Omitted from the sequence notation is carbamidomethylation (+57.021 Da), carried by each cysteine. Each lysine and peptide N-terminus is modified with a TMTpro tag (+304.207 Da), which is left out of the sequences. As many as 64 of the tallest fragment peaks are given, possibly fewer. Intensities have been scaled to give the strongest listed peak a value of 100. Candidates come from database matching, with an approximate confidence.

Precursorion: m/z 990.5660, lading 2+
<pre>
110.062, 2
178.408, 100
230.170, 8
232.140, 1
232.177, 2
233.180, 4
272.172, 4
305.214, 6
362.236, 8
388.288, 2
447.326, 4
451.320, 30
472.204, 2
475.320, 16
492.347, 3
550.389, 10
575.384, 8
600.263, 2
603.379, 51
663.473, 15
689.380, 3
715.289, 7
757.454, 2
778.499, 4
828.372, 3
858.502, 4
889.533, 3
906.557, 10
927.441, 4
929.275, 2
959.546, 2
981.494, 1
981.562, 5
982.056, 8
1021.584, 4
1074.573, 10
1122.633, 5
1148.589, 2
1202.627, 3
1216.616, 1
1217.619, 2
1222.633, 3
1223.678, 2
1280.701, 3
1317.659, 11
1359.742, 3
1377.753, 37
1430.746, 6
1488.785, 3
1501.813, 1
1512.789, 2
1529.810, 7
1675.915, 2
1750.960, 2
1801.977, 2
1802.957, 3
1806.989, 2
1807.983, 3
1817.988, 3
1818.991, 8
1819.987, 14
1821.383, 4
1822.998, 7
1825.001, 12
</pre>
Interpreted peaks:
603.379: b3+
1377.753: y10+
451.320: y1+
475.320: b2+
663.473: y3+
1317.659: b10+
906.557: y5+
550.389: y2+
1074.573: b8+
982.056: precursor-NH3++
575.384: a3+
362.236: b1+
1529.810: b12+
1430.746: b11+
305.214: tag ion
981.562: precursor-H2O++
1122.633: y7+
1021.584: y6+
778.499: y4+
447.326: a2+
858.502: b6+
1488.785: y11-NH3+
1359.742: y10-H2O+
1202.627: b9+
1280.701: y9+
889.533: y5-NH3+
689.380: y10++
1223.678: y8+
472.204: DQDL internal
757.454: b5+
1512.789: b12-NH3+
600.263: PGTTDQ internal
959.546: b7+
1501.813: a12+
Sequence: GLQPGTTDQDLVK [0.99]
Mods: only the fixed ones | Formula: C74[13C]14H148N18[15N]4O28 | Calculated monoisotopic mass: 1979.1185 Da | Mass error: -0.5 ppm | Intensity explained: 58% | Cleavages seen: 12 of 12 | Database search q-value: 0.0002 | From protein: RNA-binding motif, single-stranded-interacting protein 2 (RBMS2, Q15434) | Species: Homo sapiens | Observed mass: 1979.117 Da | Order taken from the database: none

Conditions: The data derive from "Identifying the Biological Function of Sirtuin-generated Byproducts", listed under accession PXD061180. Sample source (organism): Homo sapiens. Sample conditions: strain: HCT116; material: cell lysate; extract: soluble fraction after 48-58 °C heat gradient; multiplexed treatments: water control, O-acetyl-ADP-ribose, ADP-ribose, nicotinamide, NAD, AMP (1 mM each). Peptides were generated by digestion with trypsin. Instrument and fragmentation method: Orbitrap Fusion Lumos, HCD.